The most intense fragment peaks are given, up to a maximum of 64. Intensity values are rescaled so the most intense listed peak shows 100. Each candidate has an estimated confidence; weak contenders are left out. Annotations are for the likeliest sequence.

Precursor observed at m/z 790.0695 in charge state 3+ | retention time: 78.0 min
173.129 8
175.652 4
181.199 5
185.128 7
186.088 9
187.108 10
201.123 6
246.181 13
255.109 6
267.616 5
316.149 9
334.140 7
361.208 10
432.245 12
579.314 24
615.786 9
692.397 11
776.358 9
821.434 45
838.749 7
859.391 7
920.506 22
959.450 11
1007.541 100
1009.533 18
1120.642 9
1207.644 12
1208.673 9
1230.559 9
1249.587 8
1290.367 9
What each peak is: internal-TV-CO 173.129; b2 185.128; internal-GQ 186.088; internal-SV 187.108; internal-TV 201.123; y2 246.181; internal-SVE 316.149; internal-FAD 334.140; y3 361.208; y4 432.245; y5 579.314; y6 692.397; y7 821.434; b8-H2O 859.391; y8 920.506; y9 1007.541; b12-H2O 1230.559
Best match: LAEGEEFTVGQSISVELFADVK, 0.99
Molecular formula: C106H166N24O37
Theoretical neutral mass: 2367.1846 Da
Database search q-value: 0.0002

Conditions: The sample: method: data-dependent acquisition. Enzymatic digestion was performed using trypsin. Fragmented by HCD.